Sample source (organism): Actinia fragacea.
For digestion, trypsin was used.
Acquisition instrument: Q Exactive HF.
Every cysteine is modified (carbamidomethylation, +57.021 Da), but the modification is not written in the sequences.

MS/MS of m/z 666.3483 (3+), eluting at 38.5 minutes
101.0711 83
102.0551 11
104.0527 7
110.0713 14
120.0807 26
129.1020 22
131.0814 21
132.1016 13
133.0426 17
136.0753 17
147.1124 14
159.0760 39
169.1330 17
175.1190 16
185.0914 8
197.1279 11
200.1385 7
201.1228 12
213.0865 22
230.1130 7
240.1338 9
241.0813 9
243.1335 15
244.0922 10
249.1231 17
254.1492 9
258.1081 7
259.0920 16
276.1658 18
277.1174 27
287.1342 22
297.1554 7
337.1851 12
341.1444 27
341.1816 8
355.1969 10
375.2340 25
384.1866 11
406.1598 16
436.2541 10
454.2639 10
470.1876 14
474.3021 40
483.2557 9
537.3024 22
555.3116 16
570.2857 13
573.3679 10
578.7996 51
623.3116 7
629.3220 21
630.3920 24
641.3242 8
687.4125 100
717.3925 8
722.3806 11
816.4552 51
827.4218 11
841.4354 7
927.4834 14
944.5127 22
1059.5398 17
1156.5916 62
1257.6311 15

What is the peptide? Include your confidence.
SAQPVGTVTPDQEGGVVVTR (0.99)

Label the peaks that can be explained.
- 687.4125: y7
- 101.0711: immonium Q
- 1156.5916: y11
- 816.4552: y8
- 578.7996: y11++
- 474.3021: y4
- 159.0760: b2
- 341.1444: int PDQ
- 375.2340: y3
- 630.3920: y6
- 944.5127: y9
- 287.1342: b3
- 213.0865: int PD
- 629.3220: y12++
- 131.0814: a2
- 276.1658: y2
- 1059.5398: y10
- 169.1330: int PV-CO
- 175.1190: y1
- 555.3116: int PVGTVT
- 1257.6311: y12
- 470.1876: int PDQE
- 927.4834: y9-NH3
- 570.2857: y11-NH3++
- 201.1228: int TV
- 384.1866: b4
- 197.1279: int PV
- 722.3806: b8-H2O
- 102.0551: immonium E
- 573.3679: y5
- 244.0922: int DQ
- 454.2639: int PVGTV
- 355.1969: int PVGT
- 254.1492: int PVG
- 483.2557: b5
- 641.3242: b7
- 185.0914: int PD-CO
- 230.1130: int QE-CO
- 623.3116: b7-H2O
- 841.4354: b9
- 297.1554: int AQP
- 258.1081: int QE

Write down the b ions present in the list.
b2, b3, b4, b5, b7 and b9.